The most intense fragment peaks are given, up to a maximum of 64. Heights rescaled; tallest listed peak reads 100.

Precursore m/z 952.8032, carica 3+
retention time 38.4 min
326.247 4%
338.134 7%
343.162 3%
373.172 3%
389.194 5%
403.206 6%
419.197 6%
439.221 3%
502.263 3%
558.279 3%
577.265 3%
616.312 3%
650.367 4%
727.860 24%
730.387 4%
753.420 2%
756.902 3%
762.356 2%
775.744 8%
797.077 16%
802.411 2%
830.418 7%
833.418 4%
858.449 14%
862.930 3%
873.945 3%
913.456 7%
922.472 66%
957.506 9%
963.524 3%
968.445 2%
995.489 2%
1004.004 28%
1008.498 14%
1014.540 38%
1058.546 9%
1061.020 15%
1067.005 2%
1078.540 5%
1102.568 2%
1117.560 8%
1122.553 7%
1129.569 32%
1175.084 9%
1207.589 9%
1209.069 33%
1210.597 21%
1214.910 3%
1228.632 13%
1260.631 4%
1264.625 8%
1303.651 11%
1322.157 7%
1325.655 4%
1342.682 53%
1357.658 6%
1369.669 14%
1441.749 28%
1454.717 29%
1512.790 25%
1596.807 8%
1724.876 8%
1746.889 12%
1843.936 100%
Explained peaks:
1843.936 y17
922.472 y17^2+
1342.682 y12
1014.540 y9
1129.569 y10
1004.004 y18^2+
1441.749 y13
1512.790 y14
1210.597 y22^2+
1061.020 y19^2+
858.449 y7
1228.632 y11
1746.889 y16
1303.651 y24^2+
1175.084 y21^2+
957.506 y8
1117.560 y20^2+
338.134 b3
830.418 y15^2+
913.456 y17-18^2+
419.197 b4-18
730.387 y5
1325.655 y12-17
343.162 int(DLN)
502.263 int(PSFAV)
873.945 y16^2+
756.902 y14^2+
616.312 int(PSFAVN)
373.172 int(SVAD)
995.489 y18-17^2+
Candidate sequences:
1) SYSVADLNYPSFAVNVDGVGAYKYTR (confidence 99%)
PTMs: none | Molecular formula: C130H190N32O41 | Monoisotopic mass: 2855.3766 Da | Matched intensity: 67% | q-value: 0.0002 | Protein match: Subtilisin-like protease SBT1.7 (SBT1.7, O65351) | Species: Arabidopsis thaliana | Measured neutral mass: 2855.388 Da | Residues whose order the peaks leave open: S1-Y2, G20-A21, Y22-R26

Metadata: This sample is of Arabidopsis thaliana origin. Sample conditions: material: rosette leaf, StrepTactin affinity eluate. Proteolysis: trypsin. Note that the instrument was Q Exactive.